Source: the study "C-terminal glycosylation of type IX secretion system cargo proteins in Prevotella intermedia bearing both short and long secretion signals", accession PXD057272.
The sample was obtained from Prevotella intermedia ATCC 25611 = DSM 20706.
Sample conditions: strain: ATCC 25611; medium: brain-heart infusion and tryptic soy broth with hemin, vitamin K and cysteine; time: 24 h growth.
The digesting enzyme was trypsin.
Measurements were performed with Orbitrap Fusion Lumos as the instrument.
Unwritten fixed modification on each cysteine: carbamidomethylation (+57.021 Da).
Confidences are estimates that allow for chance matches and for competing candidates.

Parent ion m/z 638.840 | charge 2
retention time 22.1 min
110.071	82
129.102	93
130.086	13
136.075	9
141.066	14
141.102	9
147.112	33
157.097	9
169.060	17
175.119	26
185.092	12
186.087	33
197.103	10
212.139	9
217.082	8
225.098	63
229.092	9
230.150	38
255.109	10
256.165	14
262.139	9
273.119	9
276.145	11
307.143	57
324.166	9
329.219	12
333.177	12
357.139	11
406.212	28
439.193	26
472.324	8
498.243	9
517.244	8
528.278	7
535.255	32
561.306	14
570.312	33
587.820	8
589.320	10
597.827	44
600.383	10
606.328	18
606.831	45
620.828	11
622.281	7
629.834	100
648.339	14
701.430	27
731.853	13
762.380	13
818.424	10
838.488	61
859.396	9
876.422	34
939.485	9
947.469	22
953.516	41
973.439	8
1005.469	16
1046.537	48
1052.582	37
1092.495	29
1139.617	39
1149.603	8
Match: HSVDHTQALLR 99%
Explained intensity: 39%
Cleavages seen: 8 of 10
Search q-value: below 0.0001
Assigned peaks:
110.071	82 = immonium H
129.102	93 = unknown
130.086	13 = unknown
136.075	9 = unknown
141.066	14 = unknown
141.102	9 = unknown
147.112	33 = unknown
157.097	9 = unknown
169.060	17 = unknown
175.119	26 = y1+
185.092	12 = unknown
186.087	33 = unknown
197.103	10 = a2+
212.139	9 = unknown
217.082	8 = unknown
225.098	63 = b2+
229.092	9 = unknown
230.150	38 = unknown
255.109	10 = unknown
256.165	14 = unknown
262.139	9 = unknown
273.119	9 = unknown
276.145	11 = unknown
307.143	57 = unknown
324.166	9 = b3+
329.219	12 = unknown
333.177	12 = unknown
357.139	11 = unknown
406.212	28 = unknown
439.193	26 = b4+
472.324	8 = y4+
498.243	9 = unknown
517.244	8 = unknown
528.278	7 = unknown
535.255	32 = unknown
561.306	14 = y10-H2O++
570.312	33 = y10++
587.820	8 = unknown
589.320	10 = unknown
597.827	44 = unknown
600.383	10 = y5+
606.328	18 = unknown
606.831	45 = unknown
620.828	11 = unknown
622.281	7 = unknown
629.834	100 = prec-H2O++
648.339	14 = unknown
701.430	27 = y6+
731.853	13 = unknown
762.380	13 = unknown
818.424	10 = unknown
838.488	61 = y7+
859.396	9 = unknown
876.422	34 = unknown
939.485	9 = unknown
947.469	22 = unknown
953.516	41 = y8+
973.439	8 = unknown
1005.469	16 = unknown
1046.537	48 = unknown
1052.582	37 = y9+
1092.495	29 = unknown
1139.617	39 = y10+
1149.603	8 = unknown
Likely also present: ANSENNIEVCK (2+, m/z 639.29): y1+ = 147.112, b2+ = 186.087, b3+ = 273.119, y2+ = 307.143, y3+ = 406.212, y4+ = 535.255, y5+ = 648.339, y6+ = 762.380, y7+ = 876.422, y8+ = 1005.469, y9+ = 1092.495